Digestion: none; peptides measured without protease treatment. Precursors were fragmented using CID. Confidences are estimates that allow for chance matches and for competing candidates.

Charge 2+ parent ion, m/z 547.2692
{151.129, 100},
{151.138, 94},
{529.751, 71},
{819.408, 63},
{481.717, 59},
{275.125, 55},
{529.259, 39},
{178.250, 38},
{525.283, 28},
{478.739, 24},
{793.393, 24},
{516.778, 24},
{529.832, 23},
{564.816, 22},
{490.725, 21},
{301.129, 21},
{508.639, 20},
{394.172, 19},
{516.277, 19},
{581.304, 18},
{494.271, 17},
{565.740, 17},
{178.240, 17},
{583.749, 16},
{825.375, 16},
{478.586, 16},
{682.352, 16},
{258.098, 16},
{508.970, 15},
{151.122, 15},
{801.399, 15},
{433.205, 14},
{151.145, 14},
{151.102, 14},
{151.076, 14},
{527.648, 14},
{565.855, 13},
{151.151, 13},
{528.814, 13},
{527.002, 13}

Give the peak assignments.
494.271 y4+ | 581.304 y5+ +S | 682.352 y6+ +T | 819.408 y7+ +H | 478.739 y8++ +H | 275.125 b2+ +HH | 825.375 b7+ | 481.717 b8++ +H | 801.399 y7-H2O+ | 394.172 b3-H2O+

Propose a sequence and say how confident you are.
HHHTSPQHL (99%)